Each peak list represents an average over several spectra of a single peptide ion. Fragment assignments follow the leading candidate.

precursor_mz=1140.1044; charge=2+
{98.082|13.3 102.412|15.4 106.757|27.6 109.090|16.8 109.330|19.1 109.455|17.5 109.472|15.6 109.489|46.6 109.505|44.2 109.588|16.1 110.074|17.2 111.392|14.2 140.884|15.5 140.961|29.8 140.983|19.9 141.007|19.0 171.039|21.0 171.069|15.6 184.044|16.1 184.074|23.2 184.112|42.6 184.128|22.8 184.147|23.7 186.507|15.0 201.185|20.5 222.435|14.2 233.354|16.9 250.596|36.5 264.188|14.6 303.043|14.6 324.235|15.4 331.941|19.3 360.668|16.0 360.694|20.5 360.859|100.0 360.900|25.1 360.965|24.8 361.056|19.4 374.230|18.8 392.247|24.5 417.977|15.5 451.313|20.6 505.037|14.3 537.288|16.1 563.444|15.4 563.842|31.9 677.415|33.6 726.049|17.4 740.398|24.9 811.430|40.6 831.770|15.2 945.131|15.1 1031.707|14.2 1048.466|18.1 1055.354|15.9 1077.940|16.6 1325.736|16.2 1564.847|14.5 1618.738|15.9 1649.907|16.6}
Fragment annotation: 451.313 (y1); 677.415 (y3); 392.247 (b1); 740.398 (b4); 811.430 (b5); 537.288 (b2-H2O)
Possible sequences:
1. (+304.21)-SYANALISSFEDPEK(+304.21) (0.90)
PTMs: an iTRAQ 8-plex tag on the N-terminus and an iTRAQ 8-plex tag on K15
Chemical formula: C88[13C]14H159N23[15N]2O33
Calculated mass: 2278.1943 Da
Matched intensity: 12%
Cleavages seen: 5 of 14
From protein: Membrane-associated protein VIPP1, chloroplastic (VIPP1, O80796)
Residues the ladder does not order: Y2-N4, L6-D12, P13-E14

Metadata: Taxonomy: Arabidopsis thaliana. Fragmentation method: HCD.